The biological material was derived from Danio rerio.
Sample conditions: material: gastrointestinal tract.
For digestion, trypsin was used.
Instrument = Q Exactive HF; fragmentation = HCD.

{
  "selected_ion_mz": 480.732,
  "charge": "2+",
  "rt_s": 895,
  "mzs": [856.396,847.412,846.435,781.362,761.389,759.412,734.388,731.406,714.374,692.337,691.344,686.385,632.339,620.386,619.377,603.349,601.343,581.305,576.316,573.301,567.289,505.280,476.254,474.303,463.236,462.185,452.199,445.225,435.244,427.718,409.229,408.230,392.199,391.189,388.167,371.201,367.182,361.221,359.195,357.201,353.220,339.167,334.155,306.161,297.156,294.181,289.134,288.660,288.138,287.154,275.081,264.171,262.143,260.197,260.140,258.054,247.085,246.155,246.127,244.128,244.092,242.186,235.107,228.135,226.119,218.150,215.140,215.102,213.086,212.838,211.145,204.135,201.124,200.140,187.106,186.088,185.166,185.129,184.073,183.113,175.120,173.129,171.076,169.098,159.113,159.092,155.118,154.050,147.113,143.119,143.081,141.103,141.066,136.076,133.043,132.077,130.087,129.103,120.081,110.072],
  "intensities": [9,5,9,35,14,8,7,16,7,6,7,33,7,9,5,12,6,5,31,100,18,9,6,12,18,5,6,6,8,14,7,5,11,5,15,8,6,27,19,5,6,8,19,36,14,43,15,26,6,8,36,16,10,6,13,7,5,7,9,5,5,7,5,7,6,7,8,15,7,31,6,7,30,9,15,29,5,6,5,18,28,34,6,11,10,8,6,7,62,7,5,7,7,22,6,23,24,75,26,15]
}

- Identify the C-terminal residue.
  R (arginine).

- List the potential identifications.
  NC[+57.0215]LPDSVR (0.99)

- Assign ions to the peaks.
  imm C(cam) (133.043) | y1 (175.120) | a2 (247.085) | b2-NH3 (258.054) | b2 (275.081) | y5^2 (287.154) | y3 (361.221) | b3 (388.167) | y4 (476.254) | y5 (573.301) | y6 (686.385)

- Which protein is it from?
  Eukaryotic translation initiation factor 6 (eif6, Q6ZM19), residues 86 to 93.

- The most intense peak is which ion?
  m/z 573.301 = y5; the last 5 residues (PDSVR), charge 1+.

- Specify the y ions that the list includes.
  y1, y3, y4, y5 and y6.